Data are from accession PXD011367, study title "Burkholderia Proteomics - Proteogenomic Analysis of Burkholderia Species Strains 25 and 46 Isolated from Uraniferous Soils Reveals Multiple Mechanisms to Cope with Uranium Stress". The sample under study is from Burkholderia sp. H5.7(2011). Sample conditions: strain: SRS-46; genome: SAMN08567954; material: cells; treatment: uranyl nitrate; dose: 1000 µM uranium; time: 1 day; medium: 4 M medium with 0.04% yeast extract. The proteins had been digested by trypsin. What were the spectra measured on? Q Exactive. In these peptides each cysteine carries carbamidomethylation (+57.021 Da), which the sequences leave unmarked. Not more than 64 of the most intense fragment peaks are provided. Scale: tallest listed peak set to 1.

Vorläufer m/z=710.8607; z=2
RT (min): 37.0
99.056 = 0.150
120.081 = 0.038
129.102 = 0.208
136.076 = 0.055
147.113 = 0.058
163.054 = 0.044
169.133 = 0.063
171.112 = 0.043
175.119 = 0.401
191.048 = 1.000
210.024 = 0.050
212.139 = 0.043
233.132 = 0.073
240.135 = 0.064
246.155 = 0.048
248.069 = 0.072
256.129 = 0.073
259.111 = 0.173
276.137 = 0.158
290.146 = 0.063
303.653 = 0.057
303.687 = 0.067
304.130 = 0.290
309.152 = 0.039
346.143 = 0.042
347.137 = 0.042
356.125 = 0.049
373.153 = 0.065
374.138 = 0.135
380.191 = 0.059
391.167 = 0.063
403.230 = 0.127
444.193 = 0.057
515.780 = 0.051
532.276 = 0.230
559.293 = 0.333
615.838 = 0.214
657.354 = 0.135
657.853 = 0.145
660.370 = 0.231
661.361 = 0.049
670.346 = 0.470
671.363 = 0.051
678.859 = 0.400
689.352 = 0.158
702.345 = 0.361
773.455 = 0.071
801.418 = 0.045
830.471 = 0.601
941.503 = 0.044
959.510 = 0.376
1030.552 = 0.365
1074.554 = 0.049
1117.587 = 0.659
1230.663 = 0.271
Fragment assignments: y1 = 175.119; y2 = 290.146; y3 = 403.230; y4 = 532.276; y5 = 660.370; y6 = 773.455; y7 = 830.471; y8 = 959.510; y9 = 1030.552; y9^2 = 515.780; y10 = 1117.587; y10^2 = 559.293; y11 = 1230.663; y11^2 = 615.838; b1 = 191.048; b2 = 304.130; b3 = 391.167; y8-18 = 941.503; b2-64 = 240.135; b3-18 = 373.153; b4-18 = 444.193; a1 = 163.054; a2 = 276.137; precursor-64^2 = 678.859; precursor-17^2 = 702.345; internal-GL = 171.112
Proposed peptides:
- [+43.0058]-M[+15.9949]ISAEGLKEIDR: fairly high
Elemental formula: C58H101N17O22S
Calculated mass: 1419.7028 Da
Intensity explained: 71%
Bond coverage: 11 of 11